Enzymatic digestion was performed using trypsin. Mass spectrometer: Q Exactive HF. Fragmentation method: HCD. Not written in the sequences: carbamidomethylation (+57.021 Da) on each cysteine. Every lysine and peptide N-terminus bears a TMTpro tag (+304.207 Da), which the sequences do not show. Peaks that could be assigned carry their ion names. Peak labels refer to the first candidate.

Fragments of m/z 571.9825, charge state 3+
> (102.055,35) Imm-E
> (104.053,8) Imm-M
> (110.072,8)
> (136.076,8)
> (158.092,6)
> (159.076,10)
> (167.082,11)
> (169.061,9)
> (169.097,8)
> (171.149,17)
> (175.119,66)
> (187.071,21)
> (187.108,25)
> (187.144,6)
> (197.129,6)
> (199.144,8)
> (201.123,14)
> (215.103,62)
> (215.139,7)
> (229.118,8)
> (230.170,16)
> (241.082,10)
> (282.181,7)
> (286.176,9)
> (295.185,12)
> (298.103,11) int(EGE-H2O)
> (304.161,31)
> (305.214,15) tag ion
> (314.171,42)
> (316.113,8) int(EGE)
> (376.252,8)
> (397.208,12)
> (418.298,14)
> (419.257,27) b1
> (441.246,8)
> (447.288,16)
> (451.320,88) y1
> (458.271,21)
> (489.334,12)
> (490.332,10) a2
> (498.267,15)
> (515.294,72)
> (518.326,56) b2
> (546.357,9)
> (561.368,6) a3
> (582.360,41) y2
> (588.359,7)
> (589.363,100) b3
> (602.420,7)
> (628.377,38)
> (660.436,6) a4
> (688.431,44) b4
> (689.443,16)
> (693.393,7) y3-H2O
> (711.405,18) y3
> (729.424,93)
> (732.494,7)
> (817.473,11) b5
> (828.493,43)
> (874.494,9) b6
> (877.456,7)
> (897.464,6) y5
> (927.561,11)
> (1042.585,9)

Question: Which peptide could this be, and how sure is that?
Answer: NVAVEGEEMK (prob. 0.99)

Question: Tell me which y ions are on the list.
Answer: y1, y2, y3 and y5.

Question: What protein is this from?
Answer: Light-harvesting complex-like protein 3 isotype 1, chloroplastic (LIL3.1, Q9SYX1), residues 85 to 94 (not unique: other genes encoding it, 2).

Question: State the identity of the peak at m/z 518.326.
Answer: m/z 518.326 is b2: the first 2 residues (NV), charge 1+.